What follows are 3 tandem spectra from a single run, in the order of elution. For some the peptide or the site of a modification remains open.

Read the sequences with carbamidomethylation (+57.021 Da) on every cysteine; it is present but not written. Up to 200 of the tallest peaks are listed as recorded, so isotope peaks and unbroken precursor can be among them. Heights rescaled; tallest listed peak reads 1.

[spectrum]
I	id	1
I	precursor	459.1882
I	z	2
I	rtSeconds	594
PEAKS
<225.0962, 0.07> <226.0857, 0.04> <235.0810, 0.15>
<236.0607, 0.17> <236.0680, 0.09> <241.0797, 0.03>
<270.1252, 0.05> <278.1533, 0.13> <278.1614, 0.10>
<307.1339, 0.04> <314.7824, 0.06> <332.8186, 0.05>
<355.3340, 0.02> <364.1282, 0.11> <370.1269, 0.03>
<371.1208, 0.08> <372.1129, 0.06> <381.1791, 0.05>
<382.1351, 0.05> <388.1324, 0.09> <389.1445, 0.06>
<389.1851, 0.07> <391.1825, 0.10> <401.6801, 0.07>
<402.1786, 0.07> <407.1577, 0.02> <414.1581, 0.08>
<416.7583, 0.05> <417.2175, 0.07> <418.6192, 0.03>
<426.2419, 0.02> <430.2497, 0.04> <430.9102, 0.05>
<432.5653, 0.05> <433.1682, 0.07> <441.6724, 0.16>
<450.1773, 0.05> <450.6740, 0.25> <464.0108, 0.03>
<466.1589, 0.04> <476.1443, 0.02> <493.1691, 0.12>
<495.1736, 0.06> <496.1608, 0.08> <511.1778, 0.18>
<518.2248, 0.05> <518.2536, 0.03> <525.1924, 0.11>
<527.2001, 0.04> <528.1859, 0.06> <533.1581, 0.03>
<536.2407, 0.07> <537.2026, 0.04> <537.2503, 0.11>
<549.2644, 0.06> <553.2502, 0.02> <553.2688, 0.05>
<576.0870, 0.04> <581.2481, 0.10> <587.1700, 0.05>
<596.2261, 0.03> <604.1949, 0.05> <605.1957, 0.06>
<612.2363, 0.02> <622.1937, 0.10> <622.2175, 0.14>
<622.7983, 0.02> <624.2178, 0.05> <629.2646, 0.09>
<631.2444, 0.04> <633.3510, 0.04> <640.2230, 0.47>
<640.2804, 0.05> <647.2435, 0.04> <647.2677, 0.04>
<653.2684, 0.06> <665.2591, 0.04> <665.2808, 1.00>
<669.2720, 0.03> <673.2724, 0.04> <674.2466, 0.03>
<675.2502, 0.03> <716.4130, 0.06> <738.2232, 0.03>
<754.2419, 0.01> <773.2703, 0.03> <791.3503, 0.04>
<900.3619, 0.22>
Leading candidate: unassigned
Observed mass: 916.362 Da

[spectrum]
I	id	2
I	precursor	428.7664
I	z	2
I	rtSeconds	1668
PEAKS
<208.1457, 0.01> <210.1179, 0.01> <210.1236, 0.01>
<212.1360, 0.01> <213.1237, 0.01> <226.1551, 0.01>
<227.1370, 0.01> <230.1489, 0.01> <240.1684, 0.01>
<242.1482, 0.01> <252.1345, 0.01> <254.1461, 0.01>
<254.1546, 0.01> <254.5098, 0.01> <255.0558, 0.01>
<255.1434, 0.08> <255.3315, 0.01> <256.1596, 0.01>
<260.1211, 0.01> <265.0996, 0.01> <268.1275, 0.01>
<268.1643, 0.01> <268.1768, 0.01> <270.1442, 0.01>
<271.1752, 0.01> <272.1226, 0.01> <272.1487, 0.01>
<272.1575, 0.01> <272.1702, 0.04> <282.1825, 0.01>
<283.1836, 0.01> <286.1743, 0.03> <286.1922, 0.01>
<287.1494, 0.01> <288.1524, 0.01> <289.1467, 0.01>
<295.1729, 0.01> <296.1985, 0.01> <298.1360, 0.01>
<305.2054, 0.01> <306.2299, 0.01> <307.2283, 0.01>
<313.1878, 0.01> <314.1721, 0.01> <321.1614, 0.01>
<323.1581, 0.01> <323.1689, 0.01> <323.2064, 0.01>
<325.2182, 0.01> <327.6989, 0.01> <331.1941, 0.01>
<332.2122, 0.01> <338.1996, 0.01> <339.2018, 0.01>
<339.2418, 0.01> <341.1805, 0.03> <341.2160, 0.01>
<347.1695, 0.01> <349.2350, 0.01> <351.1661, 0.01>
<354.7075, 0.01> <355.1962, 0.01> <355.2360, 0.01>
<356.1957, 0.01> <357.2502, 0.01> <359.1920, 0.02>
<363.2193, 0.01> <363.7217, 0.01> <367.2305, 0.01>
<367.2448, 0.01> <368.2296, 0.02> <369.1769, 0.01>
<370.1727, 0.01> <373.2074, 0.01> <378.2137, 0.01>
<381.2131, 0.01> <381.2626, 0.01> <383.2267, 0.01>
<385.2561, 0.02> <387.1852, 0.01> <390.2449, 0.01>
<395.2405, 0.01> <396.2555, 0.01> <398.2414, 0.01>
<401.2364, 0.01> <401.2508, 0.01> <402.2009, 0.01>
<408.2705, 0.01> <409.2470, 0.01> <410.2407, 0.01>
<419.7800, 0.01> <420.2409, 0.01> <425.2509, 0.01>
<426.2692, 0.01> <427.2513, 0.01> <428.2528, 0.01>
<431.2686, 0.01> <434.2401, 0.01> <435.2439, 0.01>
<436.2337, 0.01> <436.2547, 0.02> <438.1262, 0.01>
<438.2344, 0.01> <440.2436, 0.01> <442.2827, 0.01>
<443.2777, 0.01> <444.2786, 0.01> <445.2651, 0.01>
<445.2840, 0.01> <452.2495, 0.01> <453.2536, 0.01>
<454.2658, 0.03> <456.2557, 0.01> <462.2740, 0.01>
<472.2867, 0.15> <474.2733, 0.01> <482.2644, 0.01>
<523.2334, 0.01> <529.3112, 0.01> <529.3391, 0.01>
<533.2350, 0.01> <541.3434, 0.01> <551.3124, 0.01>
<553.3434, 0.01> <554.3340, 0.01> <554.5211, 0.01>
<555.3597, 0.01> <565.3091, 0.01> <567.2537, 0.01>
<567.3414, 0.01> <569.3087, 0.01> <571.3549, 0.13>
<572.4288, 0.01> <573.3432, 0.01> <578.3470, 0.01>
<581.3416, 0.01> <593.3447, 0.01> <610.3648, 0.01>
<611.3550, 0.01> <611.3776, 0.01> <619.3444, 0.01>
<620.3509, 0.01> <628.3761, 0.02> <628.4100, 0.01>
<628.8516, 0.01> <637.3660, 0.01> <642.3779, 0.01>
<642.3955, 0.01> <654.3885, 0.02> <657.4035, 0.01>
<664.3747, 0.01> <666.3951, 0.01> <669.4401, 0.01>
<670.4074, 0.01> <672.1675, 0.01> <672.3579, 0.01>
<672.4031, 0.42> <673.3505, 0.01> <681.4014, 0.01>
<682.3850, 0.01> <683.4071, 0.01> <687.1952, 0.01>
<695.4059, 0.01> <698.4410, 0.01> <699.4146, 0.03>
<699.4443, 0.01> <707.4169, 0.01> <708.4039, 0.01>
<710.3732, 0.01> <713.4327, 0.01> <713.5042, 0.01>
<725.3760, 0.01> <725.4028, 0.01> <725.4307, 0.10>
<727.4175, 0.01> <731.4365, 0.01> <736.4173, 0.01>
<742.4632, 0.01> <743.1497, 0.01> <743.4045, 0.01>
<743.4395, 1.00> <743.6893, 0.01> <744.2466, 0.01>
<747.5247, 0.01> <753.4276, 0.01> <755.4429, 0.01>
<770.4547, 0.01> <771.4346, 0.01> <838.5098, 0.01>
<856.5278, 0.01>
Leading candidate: unknown
Observed mass: 855.518 Da

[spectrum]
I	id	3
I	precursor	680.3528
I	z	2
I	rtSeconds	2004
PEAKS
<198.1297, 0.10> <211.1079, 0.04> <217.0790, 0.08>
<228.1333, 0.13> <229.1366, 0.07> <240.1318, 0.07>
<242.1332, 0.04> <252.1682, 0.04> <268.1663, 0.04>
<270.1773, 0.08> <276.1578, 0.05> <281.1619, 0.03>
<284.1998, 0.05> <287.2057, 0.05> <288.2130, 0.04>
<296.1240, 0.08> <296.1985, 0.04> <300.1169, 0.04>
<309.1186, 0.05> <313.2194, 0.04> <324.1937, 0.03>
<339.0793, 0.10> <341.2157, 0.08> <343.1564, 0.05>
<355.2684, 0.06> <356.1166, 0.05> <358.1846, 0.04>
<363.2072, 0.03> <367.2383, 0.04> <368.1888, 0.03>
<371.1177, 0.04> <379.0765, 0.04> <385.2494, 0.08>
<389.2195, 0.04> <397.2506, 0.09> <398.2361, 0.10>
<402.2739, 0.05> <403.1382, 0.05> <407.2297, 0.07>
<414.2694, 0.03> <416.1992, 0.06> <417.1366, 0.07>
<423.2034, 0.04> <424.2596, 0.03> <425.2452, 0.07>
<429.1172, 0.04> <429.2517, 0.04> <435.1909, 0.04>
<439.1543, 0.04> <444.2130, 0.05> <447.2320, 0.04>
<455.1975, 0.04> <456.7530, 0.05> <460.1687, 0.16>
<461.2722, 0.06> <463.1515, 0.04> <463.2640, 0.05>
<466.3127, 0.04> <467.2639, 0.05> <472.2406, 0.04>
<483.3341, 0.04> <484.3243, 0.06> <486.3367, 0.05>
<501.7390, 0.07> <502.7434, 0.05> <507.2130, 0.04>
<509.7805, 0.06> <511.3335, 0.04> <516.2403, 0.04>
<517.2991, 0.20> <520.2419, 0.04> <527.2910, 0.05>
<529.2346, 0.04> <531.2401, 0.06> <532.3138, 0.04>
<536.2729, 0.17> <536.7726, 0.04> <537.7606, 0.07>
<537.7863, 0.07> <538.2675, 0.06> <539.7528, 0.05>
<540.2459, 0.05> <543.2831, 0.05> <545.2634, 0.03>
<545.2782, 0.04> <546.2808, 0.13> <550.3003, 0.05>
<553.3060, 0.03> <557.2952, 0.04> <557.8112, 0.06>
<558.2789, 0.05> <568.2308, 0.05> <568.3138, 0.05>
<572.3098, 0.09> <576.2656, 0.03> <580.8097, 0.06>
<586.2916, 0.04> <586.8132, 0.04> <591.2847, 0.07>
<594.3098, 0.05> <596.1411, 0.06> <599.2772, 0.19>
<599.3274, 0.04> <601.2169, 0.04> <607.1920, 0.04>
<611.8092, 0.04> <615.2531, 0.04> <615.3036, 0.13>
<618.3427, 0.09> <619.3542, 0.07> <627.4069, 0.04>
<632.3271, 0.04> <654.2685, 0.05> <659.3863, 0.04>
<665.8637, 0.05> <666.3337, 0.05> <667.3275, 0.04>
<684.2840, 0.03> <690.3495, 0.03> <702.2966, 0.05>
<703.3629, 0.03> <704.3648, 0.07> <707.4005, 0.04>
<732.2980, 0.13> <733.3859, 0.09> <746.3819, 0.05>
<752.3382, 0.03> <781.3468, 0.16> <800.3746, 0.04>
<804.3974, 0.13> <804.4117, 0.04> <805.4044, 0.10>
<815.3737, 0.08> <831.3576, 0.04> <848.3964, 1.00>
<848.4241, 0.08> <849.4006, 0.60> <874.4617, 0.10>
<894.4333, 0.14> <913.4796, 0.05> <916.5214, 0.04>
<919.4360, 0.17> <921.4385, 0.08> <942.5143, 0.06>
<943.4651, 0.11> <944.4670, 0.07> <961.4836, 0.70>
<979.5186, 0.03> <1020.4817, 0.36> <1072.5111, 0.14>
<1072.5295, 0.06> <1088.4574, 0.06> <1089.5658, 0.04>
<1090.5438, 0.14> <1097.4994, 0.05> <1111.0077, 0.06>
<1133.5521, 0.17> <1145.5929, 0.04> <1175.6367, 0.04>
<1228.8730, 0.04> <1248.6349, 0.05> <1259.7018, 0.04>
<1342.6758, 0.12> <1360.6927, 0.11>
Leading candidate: unknown
Observed mass: 1358.691 Da
A peptide near this m/z would explain some peaks: INLTDTADDIAAK (2+, m/z 680.85): 228.1333 is b(2) | 341.2157 is b(3) | 402.2739 is y(4) | 517.2991 is y(5) | 557.2952 is b(5) | 632.3271 is y(6) | 703.3629 is y(7) | 804.4117 is y(8) | 919.4360 is y(9) | 1020.4817 is y(10) | 1072.5111 is b(10)

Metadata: The biological material was derived from Caulobacter vibrioides NA1000. The sample: strain: NA1000; material: whole cells. Enzymatic digestion was performed using trypsin. Data were collected on timsTOF Pro.